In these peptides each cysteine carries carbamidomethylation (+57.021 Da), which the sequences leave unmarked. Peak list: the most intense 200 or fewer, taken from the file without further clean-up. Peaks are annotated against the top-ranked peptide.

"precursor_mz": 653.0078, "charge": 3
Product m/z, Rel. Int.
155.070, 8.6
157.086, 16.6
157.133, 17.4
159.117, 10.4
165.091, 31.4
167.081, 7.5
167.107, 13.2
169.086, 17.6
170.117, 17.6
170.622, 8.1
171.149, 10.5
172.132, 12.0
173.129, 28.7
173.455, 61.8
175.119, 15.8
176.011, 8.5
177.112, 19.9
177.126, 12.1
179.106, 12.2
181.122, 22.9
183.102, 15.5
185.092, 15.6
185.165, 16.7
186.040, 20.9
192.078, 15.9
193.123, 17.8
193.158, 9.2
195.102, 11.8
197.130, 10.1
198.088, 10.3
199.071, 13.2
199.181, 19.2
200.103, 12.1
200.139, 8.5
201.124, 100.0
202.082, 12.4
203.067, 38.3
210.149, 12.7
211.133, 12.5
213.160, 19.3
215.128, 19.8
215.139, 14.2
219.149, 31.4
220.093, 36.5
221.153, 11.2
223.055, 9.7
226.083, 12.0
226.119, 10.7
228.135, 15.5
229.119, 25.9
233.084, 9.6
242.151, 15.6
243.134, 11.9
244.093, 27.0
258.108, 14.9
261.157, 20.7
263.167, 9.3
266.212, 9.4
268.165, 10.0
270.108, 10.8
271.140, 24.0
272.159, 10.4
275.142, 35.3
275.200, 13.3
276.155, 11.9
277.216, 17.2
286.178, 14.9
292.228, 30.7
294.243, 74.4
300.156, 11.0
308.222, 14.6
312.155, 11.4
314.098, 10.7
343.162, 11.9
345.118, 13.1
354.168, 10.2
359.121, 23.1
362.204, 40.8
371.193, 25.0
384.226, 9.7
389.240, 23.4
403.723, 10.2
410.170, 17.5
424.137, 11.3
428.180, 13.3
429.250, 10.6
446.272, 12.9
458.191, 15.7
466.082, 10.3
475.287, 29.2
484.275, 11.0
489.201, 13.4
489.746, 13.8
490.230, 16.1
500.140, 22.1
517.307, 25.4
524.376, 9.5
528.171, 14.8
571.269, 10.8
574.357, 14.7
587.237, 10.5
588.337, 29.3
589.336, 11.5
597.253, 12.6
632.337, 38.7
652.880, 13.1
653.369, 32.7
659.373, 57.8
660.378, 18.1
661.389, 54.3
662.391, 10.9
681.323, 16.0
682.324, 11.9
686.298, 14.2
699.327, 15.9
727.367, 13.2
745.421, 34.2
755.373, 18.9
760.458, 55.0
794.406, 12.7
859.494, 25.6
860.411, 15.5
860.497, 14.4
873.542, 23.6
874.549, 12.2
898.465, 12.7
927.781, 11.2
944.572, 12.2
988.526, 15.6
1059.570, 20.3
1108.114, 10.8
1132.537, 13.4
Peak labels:
a2: 201.12
y6: 659.37
y5: 588.34
b2: 229.12
y8: 859.49
y4: 517.31
y3: 389.24
y10: 1059.57
y6 M+1: 660.38
y9: 988.53
y8 M+1: 860.50
b7: 686.30
b9: 898.47
y2: 276.16
y5 M+1: 589.34
b6: 587.24
Peptide matches:
#1 DLN[Deamidated]GDAVLVAESIAAQIEK [0.45]
Measured neutral mass: 1956.002 Da

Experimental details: The origin of the sample is Fusobacterium nucleatum subsp. nucleatum ATCC 23726. Experimental condition: strain: ATCC 23726; material: cells; genome: NZ_CP028109.1. Proteolytic enzyme: trypsin. Note that the data were acquired on Orbitrap Fusion with HCD fragmentation.